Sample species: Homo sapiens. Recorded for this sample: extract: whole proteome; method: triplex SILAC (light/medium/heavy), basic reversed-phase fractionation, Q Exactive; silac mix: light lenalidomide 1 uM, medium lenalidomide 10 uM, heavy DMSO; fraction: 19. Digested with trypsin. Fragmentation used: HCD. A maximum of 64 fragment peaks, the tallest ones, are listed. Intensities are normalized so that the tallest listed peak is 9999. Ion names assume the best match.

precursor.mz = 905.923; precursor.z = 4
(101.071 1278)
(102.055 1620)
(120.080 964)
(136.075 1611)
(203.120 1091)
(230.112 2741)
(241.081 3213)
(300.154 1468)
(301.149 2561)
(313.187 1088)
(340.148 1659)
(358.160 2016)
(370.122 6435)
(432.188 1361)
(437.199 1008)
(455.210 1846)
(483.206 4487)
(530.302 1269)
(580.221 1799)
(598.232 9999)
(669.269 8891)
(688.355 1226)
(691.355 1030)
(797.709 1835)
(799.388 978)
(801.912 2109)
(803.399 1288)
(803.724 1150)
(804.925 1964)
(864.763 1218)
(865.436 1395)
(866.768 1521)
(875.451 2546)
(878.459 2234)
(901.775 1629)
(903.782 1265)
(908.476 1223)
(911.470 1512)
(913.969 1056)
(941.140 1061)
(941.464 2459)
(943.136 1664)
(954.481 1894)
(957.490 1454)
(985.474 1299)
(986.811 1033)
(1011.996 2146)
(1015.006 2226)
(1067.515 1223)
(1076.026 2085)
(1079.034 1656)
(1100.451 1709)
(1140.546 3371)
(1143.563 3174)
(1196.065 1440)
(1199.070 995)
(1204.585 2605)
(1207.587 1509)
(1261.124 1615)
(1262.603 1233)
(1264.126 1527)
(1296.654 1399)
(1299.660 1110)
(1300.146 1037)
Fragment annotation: 598.232 [b5] | 669.269 [b6] | 370.122 [b3] | 483.206 [b4] | 1140.546 [y22++] | 241.081 [b2] | 230.112 [int(TQ)] | 1204.585 [y23++] | 301.149 [int(TQA)] | 875.451 [y17++] | 1011.996 [y20++] | 801.912 [y16++] | 1076.026 [y21++] | 358.160 [int(ELD)] | 954.481 [y19++] | 455.210 [a4] | 580.221 [b5-H2O] | 1100.451 [b10] | 340.148 [int(ELD-H2O)] | 102.055 [imm E] | 1261.124 [y24++] | 300.154 [int(LDA)] | 1196.065 [y23-NH3++] | 432.188 [int(AMTQ)] | 101.071 [imm Q] | 530.302 [y5] | 688.355 [y13++] | 1067.515 [y21-NH3++] | 864.763 [y25+++] | 313.187 [int(QAL)] | 941.140 [y27+++] | 120.080 [imm F]
Peptide candidates:
  [-17.0265]-QEELDAMTQALQEQDSAFGAVHAQMHAAVGQLGR [confident]
Modified residues: cyclisation to pyroglutamate on the N-terminus
Elemental formula: C152H238N46O53S2
Cleavages seen: 17 of 33
Measured neutral mass: 3619.663 Da
Order not fixed by the main ion series: Q1-E2, T8-Q9, S16-A17, G19-V21, H22-V29, G30-R34